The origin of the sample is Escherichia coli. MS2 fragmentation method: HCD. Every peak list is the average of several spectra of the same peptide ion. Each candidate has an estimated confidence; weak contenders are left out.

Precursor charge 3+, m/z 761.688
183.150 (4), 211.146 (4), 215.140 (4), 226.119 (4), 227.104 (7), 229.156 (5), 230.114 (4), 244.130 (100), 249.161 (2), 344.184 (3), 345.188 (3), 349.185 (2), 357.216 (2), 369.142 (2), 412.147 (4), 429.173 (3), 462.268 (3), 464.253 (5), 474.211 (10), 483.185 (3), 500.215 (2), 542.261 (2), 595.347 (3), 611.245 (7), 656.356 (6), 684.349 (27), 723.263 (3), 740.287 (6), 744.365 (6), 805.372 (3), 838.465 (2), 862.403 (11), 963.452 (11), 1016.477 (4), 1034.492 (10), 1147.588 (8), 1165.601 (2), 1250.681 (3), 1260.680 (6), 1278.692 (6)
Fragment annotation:
- y3, 349.185
- y4, 462.268
- y7, 805.372
- y8, 862.403
- y9, 963.452
- y10, 1034.492
- y11, 1147.588
- b5, 429.173
- b6, 542.261
- y10-18, 1016.477
- b5-17, 412.147
- internal ATG, 230.114
Suggested sequence: N(+0.98)GANAIYSGASEIATGNNDLSSR
Reliability: 0.70
Lower-ranked matches: NGAN(+0.98)AIYSGASEIATGNNDLSSR [0.20]
Protein's organism: Escherichia coli